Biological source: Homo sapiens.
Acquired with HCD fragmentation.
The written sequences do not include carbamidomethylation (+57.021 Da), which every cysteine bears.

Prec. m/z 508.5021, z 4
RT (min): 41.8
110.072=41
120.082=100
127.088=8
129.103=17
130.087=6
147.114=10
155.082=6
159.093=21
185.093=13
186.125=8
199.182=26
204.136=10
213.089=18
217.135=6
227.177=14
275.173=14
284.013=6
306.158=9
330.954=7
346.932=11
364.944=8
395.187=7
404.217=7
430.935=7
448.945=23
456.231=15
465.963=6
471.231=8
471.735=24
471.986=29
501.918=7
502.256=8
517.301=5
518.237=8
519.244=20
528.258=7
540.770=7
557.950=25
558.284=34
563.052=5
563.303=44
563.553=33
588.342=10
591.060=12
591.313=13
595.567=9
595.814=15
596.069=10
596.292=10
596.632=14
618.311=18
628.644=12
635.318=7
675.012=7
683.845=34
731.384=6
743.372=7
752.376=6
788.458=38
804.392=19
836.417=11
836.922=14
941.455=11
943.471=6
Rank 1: FPDPAHPNTLHWVDEAGK, near certain
Mods: none
Molecular formula: C93H131N25O27
Mass error: +7.2 ppm
Share of listed intensity explained: 63%
Bond coverage: 14 of 17
Organism: Homo sapiens
Observed mass: 2029.979 Da
Ions assigned:
120.082 → F immonium
110.072 → H immonium
558.284 → y15^3 M+1
683.845 → y12^2
471.986 → y17^4 M+1
557.950 → y15^3
471.735 → y17^4
159.093 → W immonium
519.244 → y5
804.392 → y7
213.089 → int(PD)
618.311 → y6
129.103 → y1-H2O
456.231 → y12^3
275.173 → y3
836.922 → y15^2 M+1
596.632 → y16^3 M+1
185.093 → int(PD-CO)
628.644 → y17^3
836.417 → y15^2
941.455 → y8
596.292 → y16^3
147.114 → y1
204.136 → y2
306.158 → int(PAH)
186.125 → y2-H2O
471.231 → y8^2
502.256 → y13^3 M+1
518.237 → int(PDPAH)
743.372 → y13-H2O^2
501.918 → y13^3
404.217 → y4
635.318 → y11^2
752.376 → y13^2
217.135 → a2
130.087 → y1-NH3